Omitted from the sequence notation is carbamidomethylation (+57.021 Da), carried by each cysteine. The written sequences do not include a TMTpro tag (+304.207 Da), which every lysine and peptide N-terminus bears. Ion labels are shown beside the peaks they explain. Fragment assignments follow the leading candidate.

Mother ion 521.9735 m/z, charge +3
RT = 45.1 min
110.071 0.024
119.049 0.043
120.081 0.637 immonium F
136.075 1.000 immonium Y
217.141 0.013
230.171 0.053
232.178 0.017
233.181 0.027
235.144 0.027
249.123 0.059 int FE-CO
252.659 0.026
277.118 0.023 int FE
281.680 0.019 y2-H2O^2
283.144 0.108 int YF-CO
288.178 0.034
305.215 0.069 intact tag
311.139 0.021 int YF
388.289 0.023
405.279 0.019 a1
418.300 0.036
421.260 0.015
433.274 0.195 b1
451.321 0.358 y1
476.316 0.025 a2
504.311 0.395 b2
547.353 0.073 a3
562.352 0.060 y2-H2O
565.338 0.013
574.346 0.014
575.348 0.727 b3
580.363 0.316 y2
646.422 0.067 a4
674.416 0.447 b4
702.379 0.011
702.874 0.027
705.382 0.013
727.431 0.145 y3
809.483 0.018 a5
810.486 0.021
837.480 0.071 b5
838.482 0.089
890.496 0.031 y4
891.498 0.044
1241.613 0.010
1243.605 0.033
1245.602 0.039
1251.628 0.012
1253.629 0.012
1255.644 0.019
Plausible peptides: {"QAAVYFEK": "99%"}
Elemental formula: C61[13C]14H116N12[15N]4O19
Monoisotopic mass: 1562.8954 Da
Mass error: +2.1 ppm
Matched intensity: 88%
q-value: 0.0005
Protein match: Stress-induced-phosphoprotein 1 (STIP1, P31948)
Neutral mass: 1562.899 Da
Termini: one end was not made by the enzyme

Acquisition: The biological material was derived from Homo sapiens. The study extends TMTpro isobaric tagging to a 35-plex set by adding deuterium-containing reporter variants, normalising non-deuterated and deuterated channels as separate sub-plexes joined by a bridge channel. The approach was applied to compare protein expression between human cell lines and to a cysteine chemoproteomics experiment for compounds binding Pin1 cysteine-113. Conditions of this sample: material: cells. The proteins had been digested by trypsin. The spectra were recorded with HCD fragmentation.